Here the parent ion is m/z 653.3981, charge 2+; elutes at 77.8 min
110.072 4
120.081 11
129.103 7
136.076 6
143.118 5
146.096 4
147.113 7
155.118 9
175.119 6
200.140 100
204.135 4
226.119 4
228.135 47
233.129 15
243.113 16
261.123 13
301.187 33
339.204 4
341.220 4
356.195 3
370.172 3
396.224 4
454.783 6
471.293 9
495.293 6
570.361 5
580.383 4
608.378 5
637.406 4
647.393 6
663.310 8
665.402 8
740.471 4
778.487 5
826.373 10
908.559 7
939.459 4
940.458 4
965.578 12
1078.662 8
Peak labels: [(147.113, "y1+ +K"), (204.135, "y2+ +G"), (301.187, "y3+ +P"), (471.293, "y5+ +GL"), (570.361, "y6+ +V"), (740.471, "y8+ +GL"), (908.559, "y10+ +PA"), (454.783, "y10++"), (965.578, "y11+ +G"), (1078.662, "y12+ +I"), (228.135, "b2+ +(+57.02)-GI"), (341.220, "b3+ +I"), (495.293, "b5+ +GP"), (129.103, "y1-H2O+"), (200.140, "a2+"), (226.119, "GPA internal"), (339.204, "IGPA internal")]
Rank 1: (+57.02)-GIIGPAGLVGLPGK
Confidence: 70%
Observed mass: 1304.782 Da

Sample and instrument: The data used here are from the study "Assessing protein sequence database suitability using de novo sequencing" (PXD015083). Sample details: organism: Leucoraja erinacea (little skate); material: ampullae of Lorenzini hydrogel; extract: tryptic digest, MCX solid phase extraction. Enzyme used for proteolysis: trypsin. MS2 fragmentation method: HCD.